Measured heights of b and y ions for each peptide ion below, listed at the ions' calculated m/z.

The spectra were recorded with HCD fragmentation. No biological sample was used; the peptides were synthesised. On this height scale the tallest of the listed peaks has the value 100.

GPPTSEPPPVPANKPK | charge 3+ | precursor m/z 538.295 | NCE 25
155.081 18 b(2)
244.166 1 y(2)
252.134 2 b(3)
327.700 37 y(6)++
353.182 2 b(4)
474.287 4 y(9)++
486.303 1 y(4)
522.814 29 y(10)++
557.341 3 y(5)
569.257 9 b(6)
587.335 2 y(11)++
630.851 4 y(12)++
654.393 66 y(6)
666.309 15 b(7)
681.375 7 y(13)++
729.901 100 y(14)++
753.462 2 y(7)
763.362 10 b(8)
850.515 6 y(8)
947.567 3 y(9)
959.483 9 b(10)
1044.620 8 y(10)

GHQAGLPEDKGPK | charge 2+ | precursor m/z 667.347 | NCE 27
195.088 100 b(2)
244.166 8 y(2)
323.146 54 b(3)
394.183 38 b(4)
429.282 23 y(4)
451.205 15 b(5)
564.289 62 b(6)
570.306 23 y(11)++
770.404 69 y(7)
905.411 8 b(9)
940.510 54 y(9)
1011.547 54 y(10)
1139.605 38 y(11)

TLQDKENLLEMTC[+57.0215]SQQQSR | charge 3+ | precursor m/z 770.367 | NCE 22
175.119 24 y(1)
215.139 27 b(2)
262.151 44 y(2)
390.210 43 y(3)
447.198 30 y(7)++
471.748 19 b(8)++
497.722 28 y(8)++
518.268 27 y(4)
528.290 19 b(9)++
563.242 17 y(9)++
592.812 70 b(10)++
646.327 31 y(5)
658.332 23 b(11)++
708.856 24 b(12)++
733.359 100 y(6)
893.389 84 y(7)
942.489 46 b(8)
994.437 77 y(8)
1024.475 24 b(17)++
1047.981 40 y(17)++
1055.573 32 b(9)
1125.478 29 y(9)
1184.616 37 b(10)
1254.520 14 y(10)

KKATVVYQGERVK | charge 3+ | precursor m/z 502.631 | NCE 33
129.102 100 b(2)++
147.113 19 y(1)
246.181 2 y(2)
257.197 8 b(2)
264.679 3 b(5)++
294.677 2 y(5)++
314.213 2 b(6)++
358.706 5 y(6)++
395.745 2 b(7)++
402.282 5 y(3)
429.282 2 b(4)
440.238 18 y(7)++
459.774 2 b(8)++
489.772 5 y(8)++
528.350 23 b(5)
531.325 5 y(4)
539.306 5 y(9)++
588.346 68 y(5)
589.830 5 y(10)++
625.349 32 y(11)++
627.419 26 b(6)
630.857 6 b(11)++
680.391 5 b(12)++
689.396 37 y(12)++
716.405 48 y(6)
790.482 9 b(7)
879.468 39 y(7)
978.537 11 y(8)
1077.605 3 y(9)

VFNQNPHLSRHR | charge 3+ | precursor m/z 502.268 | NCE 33
175.119 14 y(1)
247.144 7 b(2)
312.178 3 y(2)
403.231 2 y(6)++
451.757 16 y(7)++
508.778 9 y(8)++
572.808 16 y(9)++
629.829 100 y(10)++
703.363 56 y(11)++
902.507 1 y(7)

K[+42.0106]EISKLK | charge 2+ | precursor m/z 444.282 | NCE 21
147.113 34 y(1)
260.197 19 y(2)
300.155 55 b(2)
388.292 4 y(3)
413.239 26 b(3)
475.324 35 y(4)
500.271 8 b(4)
588.408 100 y(5)
628.366 11 b(5)
717.451 26 y(6)
741.451 40 b(6)